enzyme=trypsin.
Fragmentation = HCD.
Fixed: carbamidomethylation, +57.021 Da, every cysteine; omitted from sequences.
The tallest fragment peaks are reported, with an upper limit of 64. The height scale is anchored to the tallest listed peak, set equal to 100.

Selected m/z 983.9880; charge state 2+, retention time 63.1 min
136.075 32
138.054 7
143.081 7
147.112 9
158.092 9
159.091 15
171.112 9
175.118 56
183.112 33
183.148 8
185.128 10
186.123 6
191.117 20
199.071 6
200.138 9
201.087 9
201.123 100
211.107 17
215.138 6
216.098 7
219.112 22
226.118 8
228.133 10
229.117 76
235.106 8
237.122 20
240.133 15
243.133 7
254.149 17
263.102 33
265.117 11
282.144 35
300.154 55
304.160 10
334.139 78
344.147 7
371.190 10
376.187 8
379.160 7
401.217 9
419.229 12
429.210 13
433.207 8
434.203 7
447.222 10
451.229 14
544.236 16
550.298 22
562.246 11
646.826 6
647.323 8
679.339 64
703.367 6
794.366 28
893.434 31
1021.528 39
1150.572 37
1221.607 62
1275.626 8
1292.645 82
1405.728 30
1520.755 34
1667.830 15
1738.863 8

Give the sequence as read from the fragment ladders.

Converting the precursor at m/z 983.9880 (2+) to neutral mass gives 1965.961 Da.

Take water plus a proton (19.018) as the start and read the y series from the C-terminus:
y1 175.118: +156.100 = R
y2 304.160: +129.042 = E
y3 451.229: +147.069 = F
y4 550.298: +99.069 = V
y5 679.339: +129.041 = E
y6 794.366: +115.027 = D
y7 893.434: +99.068 = V
y8 1021.528: +128.094 = K
y9 1150.572: +129.044 = E
y10 1221.607: +71.035 = A
y11 1292.645: +71.038 = A
y12 1405.728: +113.083 = L/I
y13 1520.755: +115.027 = D
y14 1667.830: +147.075 = F
y15 1738.863: +71.033 = A
Remaining mass between the last y ion and MH+: 228.11 = a gap that could be D + L/I, or E + V, or M + P, or N + N

b series, read from the N-terminus, beginning at a proton (1.007):
b2 229.117: +228.110 = a gap that could be D + L/I, or E + V, or M + P
b3 300.154: +71.037 = A
b4 447.222: +147.068 = F
b5 562.246: +115.024 = D

Partial sequence: [228.110]AFDLAAEKVDEVFER. L is written for L/I.

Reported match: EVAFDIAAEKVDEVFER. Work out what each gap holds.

228.110 = EV (calculated 228.111)
Calculated mass 1965.968 Da; observed 1965.961 Da.

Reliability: very high
Fragment annotation: 143.081 is int. AA | 158.092 is y1-NH3 | 171.112 is int. VA | 175.118 is y1 | 185.128 is int. IA | 191.117 is int. AF-CO | 201.087 is int. AE | 201.123 is a2 | 211.107 is b2-H2O | 219.112 is int. AF | 229.117 is b2 | 235.106 is int. FD-CO | 263.102 is int. FD | 282.144 is b3-H2O | 300.154 is b3 | 304.160 is y2 | 334.139 is int. AFD | 371.190 is int. DIAA | 376.187 is int. FDI | 419.229 is a4 | 429.210 is b4-H2O | 433.207 is int. VAFD | 434.203 is y3-NH3 | 447.222 is b4 | 451.229 is y3 | 544.236 is b5-H2O | 550.298 is y4 | 562.246 is b5 | 646.826 is y11++ | 647.323 is y11++ isotope | 679.339 is y5 | 703.367 is y12++ | 794.366 is y6 | 893.434 is y7 | 1021.528 is y8 | 1150.572 is y9 | 1221.607 is y10 | 1275.626 is y11-NH3 | 1292.645 is y11 | 1405.728 is y12 | 1520.755 is y13 | 1667.830 is y14 | 1738.863 is y15